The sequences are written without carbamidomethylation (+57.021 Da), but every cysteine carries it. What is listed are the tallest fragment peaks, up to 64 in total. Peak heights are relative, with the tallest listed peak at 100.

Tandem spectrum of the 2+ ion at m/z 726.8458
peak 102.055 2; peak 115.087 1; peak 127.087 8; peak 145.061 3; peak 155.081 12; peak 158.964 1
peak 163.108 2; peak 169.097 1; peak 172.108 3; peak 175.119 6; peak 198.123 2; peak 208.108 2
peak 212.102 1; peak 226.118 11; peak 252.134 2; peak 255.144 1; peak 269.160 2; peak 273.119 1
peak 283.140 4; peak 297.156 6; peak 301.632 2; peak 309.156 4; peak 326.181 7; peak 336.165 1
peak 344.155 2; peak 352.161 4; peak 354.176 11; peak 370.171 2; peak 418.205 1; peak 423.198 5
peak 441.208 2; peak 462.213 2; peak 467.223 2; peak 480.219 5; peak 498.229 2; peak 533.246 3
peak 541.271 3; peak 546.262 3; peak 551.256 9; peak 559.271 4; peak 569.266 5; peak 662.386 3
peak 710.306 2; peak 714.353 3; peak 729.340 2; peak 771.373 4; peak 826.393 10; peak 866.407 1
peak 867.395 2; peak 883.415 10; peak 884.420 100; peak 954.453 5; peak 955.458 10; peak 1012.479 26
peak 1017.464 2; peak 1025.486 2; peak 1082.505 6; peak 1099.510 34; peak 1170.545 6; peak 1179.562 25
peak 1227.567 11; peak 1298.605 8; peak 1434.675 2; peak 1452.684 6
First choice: GPAGASGAP[+15.9949]GPAGAAGDR - fairly high, 90%
Modifications: oxidation on P9 | Theoretical neutral mass: 1451.6753 Da | Protein: Collagen type I alpha 2 L homeolog isoform X1 (col1a2.L, A0A1L8FVR5) | Residues: 671-688 | Measured neutral mass: 1451.677 Da
Peak assignments: 127.087 (a2+), 145.061 (int. SG), 155.081 (b2+), 169.097 (int. PA), 175.119 (y1+), 198.123 (a3+), 208.108 (b3-H2O+), 226.118 (b3+), 255.144 (a4+), 273.119 (y2-NH3+), 283.140 (b4+), 297.156 (int. PAGA), 326.181 (a5+), 336.165 (b5-H2O+), 354.176 (b5+), 418.205 (y4+), 423.198 (b6-H2O+), 441.208 (b6+), 467.223 (int. P[+15.9949]GPAGA), 480.219 (b7-H2O+), 498.229 (b7+), 541.271 (a8+), 546.262 (y6+), 551.256 (b8-H2O+), 569.266 (b8+), 714.353 (y8+), 771.373 (y9+), 866.407 (y10-H2O+), 867.395 (y10-NH3+), 884.420 (y10+), 955.458 (y11+), 1012.479 (y12+), 1017.464 (b14-H2O+), 1099.510 (y13+), 1170.545 (y14+), 1227.567 (y15+), 1298.605 (y16+), 1452.684 (parent+)

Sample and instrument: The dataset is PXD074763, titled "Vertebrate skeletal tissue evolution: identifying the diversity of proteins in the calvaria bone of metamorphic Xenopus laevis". Source organism: Xenopus laevis. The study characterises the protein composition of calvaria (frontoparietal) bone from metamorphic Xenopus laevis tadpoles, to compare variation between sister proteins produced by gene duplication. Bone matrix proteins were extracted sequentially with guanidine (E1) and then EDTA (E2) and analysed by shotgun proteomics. Sample conditions: material: calvaria bone (frontoparietal); time: stage NF60 (metamorphic tadpole). The peptides come from proteins digested with trypsin. Acquired on Q Exactive HF-X. Fragment peaks have been charge-reduced to 1+ wherever their charge could be determined.